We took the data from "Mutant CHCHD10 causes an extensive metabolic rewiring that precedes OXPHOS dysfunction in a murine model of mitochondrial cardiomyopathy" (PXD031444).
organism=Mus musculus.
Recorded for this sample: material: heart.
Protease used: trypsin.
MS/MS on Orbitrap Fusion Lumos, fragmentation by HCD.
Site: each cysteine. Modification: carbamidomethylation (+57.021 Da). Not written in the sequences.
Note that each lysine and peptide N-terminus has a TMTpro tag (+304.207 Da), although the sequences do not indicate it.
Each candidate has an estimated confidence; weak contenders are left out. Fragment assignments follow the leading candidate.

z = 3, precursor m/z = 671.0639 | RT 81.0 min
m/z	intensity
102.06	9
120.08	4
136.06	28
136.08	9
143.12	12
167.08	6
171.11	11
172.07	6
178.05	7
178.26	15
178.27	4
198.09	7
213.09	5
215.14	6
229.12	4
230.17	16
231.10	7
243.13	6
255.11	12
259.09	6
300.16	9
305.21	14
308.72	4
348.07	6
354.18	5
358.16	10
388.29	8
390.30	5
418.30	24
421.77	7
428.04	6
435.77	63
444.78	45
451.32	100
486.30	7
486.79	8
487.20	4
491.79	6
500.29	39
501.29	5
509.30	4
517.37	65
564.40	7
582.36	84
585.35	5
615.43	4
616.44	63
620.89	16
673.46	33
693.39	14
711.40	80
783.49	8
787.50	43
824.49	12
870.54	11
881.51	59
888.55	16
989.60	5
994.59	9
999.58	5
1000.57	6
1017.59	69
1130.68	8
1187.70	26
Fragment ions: 451.32 -> y1, 582.36 -> y2, 711.40 -> y3, 1017.59 -> b7, 517.37 -> b2, 616.44 -> b3, 881.51 -> y5, 787.50 -> b5, 673.46 -> b4, 1187.70 -> b9, 418.30 -> b1, 888.55 -> b6, 693.39 -> y3-H2O, 305.21 -> tag ion, 824.49 -> y4, 143.12 -> int(IG-CO), 870.54 -> b6-H2O, 171.11 -> int(IG), 102.06 -> E immonium, 300.16 -> int(EIG), 994.59 -> y6, 1130.68 -> b8, 231.10 -> int(TE), 243.13 -> int(EI), 215.14 -> int(EI-CO), 172.07 -> int(GN), 1000.57 -> b7-NH3, 213.09 -> int(TE-H2O), 999.58 -> b7-H2O, 390.30 -> a1, 989.60 -> a7
Proposed peptides:
1) LVVGNTEIGIEMK [99%]
Mods: only the fixed ones; Molecular formula: C77[13C]14H157N17[15N]4O26S; Error: +0.9 ppm; Share of listed intensity explained: 68%; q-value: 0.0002; Protein: Xanthine dehydrogenase/oxidase (Xdh, Q00519); Residues: 259-271; Organism: Mus musculus; Precursor neutral mass: 2010.170 Da; Residues the ladder does not order: none